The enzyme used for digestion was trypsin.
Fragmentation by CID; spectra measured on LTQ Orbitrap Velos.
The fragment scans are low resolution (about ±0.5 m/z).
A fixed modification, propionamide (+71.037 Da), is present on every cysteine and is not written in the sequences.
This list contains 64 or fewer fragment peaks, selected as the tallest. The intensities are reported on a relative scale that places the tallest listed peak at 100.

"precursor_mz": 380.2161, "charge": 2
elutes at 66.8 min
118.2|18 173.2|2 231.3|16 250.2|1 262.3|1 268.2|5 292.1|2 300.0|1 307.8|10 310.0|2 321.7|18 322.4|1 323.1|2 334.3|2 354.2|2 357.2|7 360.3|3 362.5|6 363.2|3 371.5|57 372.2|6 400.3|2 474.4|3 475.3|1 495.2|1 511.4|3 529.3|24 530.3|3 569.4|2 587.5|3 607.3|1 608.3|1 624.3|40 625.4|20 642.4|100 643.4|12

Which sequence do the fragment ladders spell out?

The precursor ion (m/z 380.2161, charge 2+) has a neutral mass of 758.418 Da.

In the y series, reading runs from the C-terminus and begins at water plus a proton (19.018):
y1 118.2: +99.2 = V
y2 231.3: +113.1 = L/I
y3 360.3: +129.0 = E
y4 474.4: +114.1 = N
y5 587.5: +113.1 = L/I
Gap from the last y ion to MH+: 171.9 = perhaps A + T, or D + G (order unknown)

From the N-terminus, the b series, with one proton (1.007) as its origin:
b ion 400.3: +399.3 = a stretch of undetermined residues
b ion 529.3: +129.0 = E
b ion 642.4: +113.1 = L/I
Mass difference, last b ion to MH+ minus H2O: 99.0 = V

These singly charged ions give only part of the sequence: [171.9]LNELV. L is written for L/I.

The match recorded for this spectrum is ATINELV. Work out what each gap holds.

Gap 171.9 -> AT (172.085)
Whole peptide: calculated 758.417 Da, measured 758.418.

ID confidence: 0.99
Peak labels:
* 118.2 = y1
* 231.3 = y2
* 268.2 = b3-H2O
* 360.3 = y3
* 371.5 = precursor-H2O^2
* 400.3 = b4
* 474.4 = y4
* 475.3 = y4 M+1
* 511.4 = b5-H2O
* 529.3 = b5
* 530.3 = b5 M+1
* 587.5 = y5
* 624.3 = b6-H2O
* 642.4 = b6
* 643.4 = b6 M+1